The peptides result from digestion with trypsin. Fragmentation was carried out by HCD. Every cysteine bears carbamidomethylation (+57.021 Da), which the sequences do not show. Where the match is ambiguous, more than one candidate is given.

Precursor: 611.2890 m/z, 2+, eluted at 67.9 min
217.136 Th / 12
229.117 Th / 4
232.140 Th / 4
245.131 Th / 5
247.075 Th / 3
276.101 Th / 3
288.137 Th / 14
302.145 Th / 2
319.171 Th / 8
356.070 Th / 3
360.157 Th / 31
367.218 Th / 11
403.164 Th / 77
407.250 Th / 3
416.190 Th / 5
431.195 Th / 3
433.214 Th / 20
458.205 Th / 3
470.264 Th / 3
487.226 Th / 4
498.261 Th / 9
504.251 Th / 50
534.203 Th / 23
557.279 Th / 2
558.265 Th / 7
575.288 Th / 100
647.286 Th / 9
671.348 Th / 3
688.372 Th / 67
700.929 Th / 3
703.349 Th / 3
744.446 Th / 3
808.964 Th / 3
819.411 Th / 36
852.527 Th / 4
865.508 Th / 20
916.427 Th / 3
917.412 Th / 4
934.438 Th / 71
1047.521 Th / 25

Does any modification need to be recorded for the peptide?
Yes, specifically carbamylation on the N-terminus.

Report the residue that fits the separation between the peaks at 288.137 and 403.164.
Here the gap is 115.027, a match for aspartate (D) with its residue mass of 115.027.

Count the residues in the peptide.
It contains 11 residues.

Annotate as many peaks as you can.
232.14 = y2 | 319.17 = y3 | 433.21 = y4 | 504.25 = y5 | 575.29 = y6 | 688.37 = y7 | 819.41 = y8 | 934.44 = y9 | 1047.52 = y10 | 288.14 = b2 | 403.16 = b3 | 534.20 = b4 | 647.29 = b5 | 302.15 = y3-17 | 416.19 = y4-17 | 487.23 = y5-17 | 557.28 = y6-18 | 558.27 = y6-17 | 671.35 = y7-17 | 916.43 = y9-18 | 917.41 = y9-17 | 217.14 = int(ML-28) | 229.12 = int(ID) | 245.13 = int(ML) | 247.08 = int(DM) | 360.16 = int(IDM) | 431.20 = int(DMLA)

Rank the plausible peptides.
(carb)-MIDMLAANSGR [secure]

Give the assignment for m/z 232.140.
Identity of m/z 232.140: y2 - the last 2 residues (GR), charge 1+.